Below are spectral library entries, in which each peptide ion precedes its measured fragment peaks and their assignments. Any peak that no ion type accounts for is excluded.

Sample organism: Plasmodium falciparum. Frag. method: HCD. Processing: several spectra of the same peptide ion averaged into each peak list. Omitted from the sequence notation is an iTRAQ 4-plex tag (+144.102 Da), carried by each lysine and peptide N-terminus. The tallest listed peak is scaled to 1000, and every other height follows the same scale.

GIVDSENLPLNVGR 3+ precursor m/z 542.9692
(145.108,80) intact tag
(158.093,31) y1-NH3
(175.120,109) y1
(183.150,162) internal LP-CO
(186.124,41) internal NV-CO
(199.072,36) internal SE-H2O
(200.140,57) internal NL-CO
(202.131,56) b1
(211.145,100) internal LP
(214.120,36) internal NV
(215.114,32) y2-NH3
(217.083,35) internal SE
(226.083,40) internal EN-H2O
(228.135,43) internal NL
(232.141,66) y2
(244.094,21) internal EN
(287.221,73) a2
(315.217,175) b2
(325.189,133) internal NLP
(328.199,198) y6^2
(331.210,54) y3
(386.291,43) a3
(414.286,212) b3
(424.258,31) internal PLNV
(428.227,41) y4-NH3
(445.254,208) y4
(529.313,327) b4
(558.339,217) y5
(598.335,99) b5-H2O
(616.346,115) b5
(638.360,41) y6-NH3
(655.392,1000) y6
(717.391,25) a6
(727.378,68) b6-H2O
(745.389,191) b6
(768.476,32) y7
(831.438,38) a7
(859.432,344) b7
(882.520,33) y8
Probability: 99%

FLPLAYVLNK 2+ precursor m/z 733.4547
(136.076,189) Imm-Y
(145.108,509) intact tag
(183.150,151) internal LP-CO
(211.144,144) internal LP
(235.108,39) internal AY
(264.183,191) a1
(282.182,210) internal PLA
(291.215,457) y1
(292.178,741) b1
(388.232,124) y2-NH3
(405.260,855) b2
(445.246,170) internal PLAY
(501.316,38) y3-NH3
(502.316,47) b3
(518.343,782) y3
(531.330,42) y8^2
(544.314,140) internal PLAYV
(587.405,62) a4
(615.400,205) b4
(617.411,383) y4
(657.400,101) internal PLAYVL
(686.438,219) b5
(724.944,29) parent-NH3^2
(780.475,381) y5
(849.500,118) b6
(851.513,334) y6
(948.572,59) b7
(964.595,112) y7
(1044.623,133) y8-NH3
(1061.649,1000) b8
Probability: 99%

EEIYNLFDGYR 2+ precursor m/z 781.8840
(136.076,214) Imm-Y
(145.109,175) intact tag
(158.093,91) y1-NH3
(175.119,266) y1
(193.098,64) internal GY-CO
(200.140,29) internal NL-CO
(215.140,23) internal EI-CO
(221.093,31) internal GY
(228.135,34) internal NL
(243.135,19) internal EI
(246.158,166) a1
(263.104,15) internal FD
(274.153,250) b1
(278.115,74) internal YN
(320.126,23) internal FDG
(321.157,43) y2-NH3
(338.184,23) y2
(375.201,132) a2
(378.178,64) y3-NH3
(391.199,55) internal IYN
(395.205,1000) y3
(403.196,607) b2
(488.286,104) a3
(493.207,44) y4-NH3
(510.233,49) y4
(516.281,339) b3
(640.275,33) y5-NH3
(651.350,40) a4
(657.302,74) y5
(679.345,100) b4
(765.394,20) a5
(770.386,69) y6
(773.379,47) parent-NH3^2
(793.388,151) b5
(867.403,38) y7-NH3
(884.430,132) y7
(906.472,63) b6
(1047.493,208) y8
(1160.578,98) y9
(1289.621,100) y10
Probability: 99%